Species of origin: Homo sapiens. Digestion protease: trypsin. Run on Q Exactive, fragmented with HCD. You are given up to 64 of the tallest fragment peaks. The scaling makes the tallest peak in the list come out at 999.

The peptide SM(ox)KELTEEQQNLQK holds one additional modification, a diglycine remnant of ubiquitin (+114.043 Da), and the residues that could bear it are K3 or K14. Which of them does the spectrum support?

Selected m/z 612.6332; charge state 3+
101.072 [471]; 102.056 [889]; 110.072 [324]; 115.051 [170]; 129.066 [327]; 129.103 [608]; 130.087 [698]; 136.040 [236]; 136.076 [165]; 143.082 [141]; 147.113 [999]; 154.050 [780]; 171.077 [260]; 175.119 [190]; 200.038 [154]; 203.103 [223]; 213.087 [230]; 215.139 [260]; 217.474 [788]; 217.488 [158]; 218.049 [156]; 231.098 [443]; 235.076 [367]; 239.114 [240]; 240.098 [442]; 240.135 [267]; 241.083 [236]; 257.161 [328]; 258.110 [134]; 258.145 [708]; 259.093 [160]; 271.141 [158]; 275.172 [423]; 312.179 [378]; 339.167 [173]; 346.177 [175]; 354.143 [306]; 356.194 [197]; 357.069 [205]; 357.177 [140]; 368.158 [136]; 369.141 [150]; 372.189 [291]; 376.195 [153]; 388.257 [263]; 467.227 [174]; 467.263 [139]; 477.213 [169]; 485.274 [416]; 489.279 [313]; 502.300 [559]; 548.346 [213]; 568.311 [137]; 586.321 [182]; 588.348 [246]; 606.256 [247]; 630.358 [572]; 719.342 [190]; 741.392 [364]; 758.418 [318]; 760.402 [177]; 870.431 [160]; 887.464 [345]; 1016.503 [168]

It is on K3, making the peptide SM(ox)K(gg)ELTEEQQNLQK. The assignment to K3 agrees with y(1) at 147.113, y(2) at 275.172 and y(5) at 630.358, while the assignment to K14 does not.

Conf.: secure, 99%
Interpreted peaks:
- y(1), 147.113
- imm(E), 102.056
- y(2)-NH3, 258.145
- y(1)-NH3, 130.087
- y(1)-H2O, 129.103
- y(5), 630.358
- y(4), 502.300
- imm(Q), 101.072
- y(2), 275.172
- y(4)-NH3, 485.274
- b(2), 235.076
- y(6)-NH3, 741.392
- y(7), 887.464
- y(2)-H2O, 257.161
- y(6), 758.418
- y(3), 388.257
- b(2)-CH4SO, 171.077
- b(4), 606.256
- internal QNL, 356.194
- b(5), 719.342
- internal K(gg)ELT, 586.321
- b(3), 477.213
- y(8), 1016.503
- y(7)-NH3, 870.431